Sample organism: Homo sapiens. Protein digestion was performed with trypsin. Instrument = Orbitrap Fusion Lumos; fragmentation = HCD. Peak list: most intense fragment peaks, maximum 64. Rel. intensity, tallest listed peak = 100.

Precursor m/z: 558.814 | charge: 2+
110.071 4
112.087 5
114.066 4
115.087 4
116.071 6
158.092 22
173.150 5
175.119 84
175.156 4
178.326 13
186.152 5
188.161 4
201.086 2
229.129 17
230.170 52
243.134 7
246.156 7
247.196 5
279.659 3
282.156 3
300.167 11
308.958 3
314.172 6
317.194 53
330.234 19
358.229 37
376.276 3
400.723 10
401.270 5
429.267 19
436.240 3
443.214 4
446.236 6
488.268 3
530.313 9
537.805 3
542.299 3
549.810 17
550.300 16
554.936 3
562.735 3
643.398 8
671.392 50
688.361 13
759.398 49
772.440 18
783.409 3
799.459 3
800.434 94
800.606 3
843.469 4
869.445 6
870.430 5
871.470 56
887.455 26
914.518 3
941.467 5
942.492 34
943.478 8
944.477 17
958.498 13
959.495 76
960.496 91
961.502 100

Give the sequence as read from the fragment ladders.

Since the precursor at m/z 558.814 has charge 2+, its neutral mass is 1115.613 Da.

Beginning at water plus a proton (19.018), read the y ions from the C-terminus:
y1 175.119: +156.101 = R
y2 246.156: +71.037 = A
y3 317.194: +71.038 = A
y4 446.236: +129.042 = E
y6 688.361: +242.125 = a gap that fits E + L/I (order open)
y7 759.398: +71.037 = A
How far from the last y ion to MH+? 357.22 = Q with the terminal +229.16

The b series goes from the N-terminus, and its starting value is a proton (1.007):
b1 358.229: +357.222 = Q with the terminal +229.16
b2 429.267: +71.038 = A
b4 671.392: +242.125 = a gap that fits E + L/I (order open)
b5 800.434: +129.042 = E
b6 871.470: +71.036 = A
Subtract the last b ion from the whole peptide (MH+, less water): 227.14 = a gap that fits A + R, or L/I + N, or Q + V (order open)

Sequence with mass gaps: (tmt)-QA[242.125 Da]EAAR.

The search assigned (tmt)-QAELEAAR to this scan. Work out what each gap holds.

242.125: EL, 242.127 by calculation
Peptide mass: 1115.614 Da (calculated).

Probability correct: 99%
Peak assignments: R-NH3 immonium at 112.087 | y1-NH3 at 158.092 | y1 at 175.119 | internal-AE at 201.086 | y2-NH3 at 229.129 | intact tag at 230.170 | internal-EL at 243.134 | y2 at 246.156 | y3-NH3 at 300.167 | internal-AEL at 314.172 | y3 at 317.194 | a1 at 330.234 | b1 at 358.229 | a2 at 401.270 | b2 at 429.267 | internal-AELE at 443.214 | y4 at 446.236 | a3 at 530.313 | precursor-H2O++ at 549.810 | precursor-NH3++ at 550.300 | a4 at 643.398 | b4 at 671.392 | y6 at 688.361 | y7 at 759.398 | a5 at 772.440 | b5-NH3 at 783.409 | b5 at 800.434 | b6 at 871.470